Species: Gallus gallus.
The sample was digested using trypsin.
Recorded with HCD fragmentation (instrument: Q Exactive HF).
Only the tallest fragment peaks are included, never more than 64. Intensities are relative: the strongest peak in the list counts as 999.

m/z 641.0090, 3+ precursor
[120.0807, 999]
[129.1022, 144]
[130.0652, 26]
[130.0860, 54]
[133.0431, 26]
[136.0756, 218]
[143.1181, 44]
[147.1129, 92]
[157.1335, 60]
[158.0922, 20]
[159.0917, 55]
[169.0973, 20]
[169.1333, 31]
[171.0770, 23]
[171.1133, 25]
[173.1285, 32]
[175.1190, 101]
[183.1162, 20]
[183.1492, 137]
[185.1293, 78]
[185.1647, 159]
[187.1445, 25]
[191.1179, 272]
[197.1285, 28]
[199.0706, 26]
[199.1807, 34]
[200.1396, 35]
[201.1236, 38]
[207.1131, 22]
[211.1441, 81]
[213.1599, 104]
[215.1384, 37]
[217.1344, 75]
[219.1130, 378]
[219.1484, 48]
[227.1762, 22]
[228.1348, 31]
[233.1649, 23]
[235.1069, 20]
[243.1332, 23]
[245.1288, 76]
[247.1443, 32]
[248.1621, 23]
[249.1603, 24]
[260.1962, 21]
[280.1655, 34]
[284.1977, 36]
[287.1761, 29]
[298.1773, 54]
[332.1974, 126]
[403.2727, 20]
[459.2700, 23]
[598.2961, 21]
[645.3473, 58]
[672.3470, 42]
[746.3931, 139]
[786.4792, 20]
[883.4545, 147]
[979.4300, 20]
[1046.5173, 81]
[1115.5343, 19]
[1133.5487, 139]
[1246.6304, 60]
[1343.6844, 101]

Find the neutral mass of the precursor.
The m/z less the proton mass (1.00728), all multiplied by 3, is 1920.005 Da.

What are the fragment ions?
immonium F 120.0807
b2 219.1130
a2 191.1179
immonium Y 136.0756
LV-CO internal 185.1647
y7 883.4545
y6 746.3931
y9 1133.5487
PL-CO internal 183.1492
b3 332.1974
LV internal 213.1599
y1 175.1190
y11 1343.6844
y8 1046.5173
PL internal 211.1441
AL internal 185.1293
FP internal 245.1288
FP-CO internal 217.1344
y10 1246.6304
AL-CO internal 157.1335
y5 645.3473
immonium W 159.0917
PLS internal 298.1773
VF-CO internal 219.1484
GI-CO internal 143.1181
y11(2+) 672.3470
LS internal 201.1236
ALV internal 284.1977
PLS-H2O internal 280.1655
VF internal 247.1443
LS-CO internal 173.1285
GI internal 171.1133
y4 459.2700
PLSYH internal 598.2961
y1-NH3 158.0922
y9-H2O 1115.5343

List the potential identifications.
FALVFPLSYHTWNGIR (99%)

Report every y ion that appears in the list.
y1, y4, y5, y6, y7, y8, y9, y10 and y11.

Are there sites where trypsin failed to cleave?
None present.